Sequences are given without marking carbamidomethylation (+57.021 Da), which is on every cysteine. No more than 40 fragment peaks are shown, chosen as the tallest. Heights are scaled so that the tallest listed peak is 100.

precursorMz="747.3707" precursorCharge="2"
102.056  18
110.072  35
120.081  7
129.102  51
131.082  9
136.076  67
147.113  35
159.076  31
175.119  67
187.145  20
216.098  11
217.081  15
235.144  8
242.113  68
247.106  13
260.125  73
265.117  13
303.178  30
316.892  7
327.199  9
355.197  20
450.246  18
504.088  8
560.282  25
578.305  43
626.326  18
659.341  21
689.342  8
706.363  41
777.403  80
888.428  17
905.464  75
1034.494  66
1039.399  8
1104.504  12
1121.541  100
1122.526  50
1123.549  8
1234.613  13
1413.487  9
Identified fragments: 175.119 -> y1, 303.178 -> y2, 450.246 -> y3, 578.305 -> y4, 706.363 -> y5, 777.403 -> y6, 905.464 -> y7, 1034.494 -> y8, 1121.541 -> y9, 1234.613 -> y10, 159.076 -> b2, 260.125 -> b3, 689.342 -> y5-NH3, 888.428 -> y7-NH3, 1104.504 -> y9-NH3, 242.113 -> b3-H2O, 355.197 -> b4-H2O, 131.082 -> a2, 217.081 -> int SE, 102.056 -> imm(E), 120.081 -> imm(F)
Leading candidate: SATLSEQAQQFQR [0.99]
Calculated monoisotopic mass: 1492.7270 Da
Explained intensity: 66%
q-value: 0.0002
Protein match: Vesicle-associated membrane protein, putative (Tb05.6E7.260, Q57UB0)
Protein positions: 159-171
Taxon: Trypanosoma brucei
Order not fixed by the main ion series: S1-A2

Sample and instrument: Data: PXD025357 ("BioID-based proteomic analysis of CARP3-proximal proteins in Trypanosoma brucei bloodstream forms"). The material is from Trypanosoma brucei. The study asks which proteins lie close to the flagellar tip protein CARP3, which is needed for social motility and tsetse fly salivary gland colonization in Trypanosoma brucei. The sample: material: cells; time: bloodstream form. Protein digestion was performed with trypsin. The instrument was Q Exactive. Fragment peaks have been charge-reduced to 1+ wherever their charge could be determined.